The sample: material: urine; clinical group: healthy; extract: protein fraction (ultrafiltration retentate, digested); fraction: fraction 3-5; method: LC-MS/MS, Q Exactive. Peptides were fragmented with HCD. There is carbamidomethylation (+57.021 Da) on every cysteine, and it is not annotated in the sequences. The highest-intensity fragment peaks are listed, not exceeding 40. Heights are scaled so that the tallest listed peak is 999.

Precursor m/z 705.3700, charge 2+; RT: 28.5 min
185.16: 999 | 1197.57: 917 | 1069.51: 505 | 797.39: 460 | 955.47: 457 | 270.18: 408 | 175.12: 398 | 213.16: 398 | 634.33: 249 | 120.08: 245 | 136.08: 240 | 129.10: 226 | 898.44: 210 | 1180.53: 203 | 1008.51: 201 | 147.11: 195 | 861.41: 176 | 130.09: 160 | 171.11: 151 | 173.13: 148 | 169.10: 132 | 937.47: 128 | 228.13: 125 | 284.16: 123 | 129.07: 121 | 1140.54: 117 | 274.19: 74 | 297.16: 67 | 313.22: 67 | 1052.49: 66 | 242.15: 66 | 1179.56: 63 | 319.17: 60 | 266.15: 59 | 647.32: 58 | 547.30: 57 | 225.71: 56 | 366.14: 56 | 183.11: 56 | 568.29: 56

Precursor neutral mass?
Neutral mass: 1408.725 Da; formula: (m/z − 1.00728) × 2.

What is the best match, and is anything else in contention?
VLGANGTYSCLVR
Conf.: 0.90

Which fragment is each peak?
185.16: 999 [a2+] | 1197.57: 917 [y11+] | 1069.51: 505 [y9+] | 797.39: 460 [y6+] | 955.47: 457 [y8+] | 270.18: 408 [b3+] | 175.12: 398 [y1+] | 213.16: 398 [b2+] | 634.33: 249 [y5+] | 120.08: 245 [?] | 136.08: 240 [Imm-Y] | 129.10: 226 [?] | 898.44: 210 [y7+] | 1180.53: 203 [y11-NH3+] | 1008.51: 201 [?] | 147.11: 195 [?] | 861.41: 176 [?] | 130.09: 160 [?] | 171.11: 151 [LG internal] | 173.13: 148 [?] | 169.10: 132 [?] | 937.47: 128 [?] | 228.13: 125 [?] | 284.16: 123 [?] | 129.07: 121 [GA internal] | 1140.54: 117 [y10+] | 274.19: 74 [y2+] | 297.16: 67 [?] | 313.22: 67 [?] | 1052.49: 66 [y9-NH3+] | 242.15: 66 [LGA internal] | 1179.56: 63 [y11-H2O+] | 319.17: 60 [?] | 266.15: 59 [?] | 647.32: 58 [y12-NH3++] | 547.30: 57 [y4+] | 225.71: 56 [?] | 366.14: 56 [?] | 183.11: 56 [?] | 568.29: 56 [?]

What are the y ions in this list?
y1, y2, y4, y5, y6, y7, y8, y9, y10 and y11.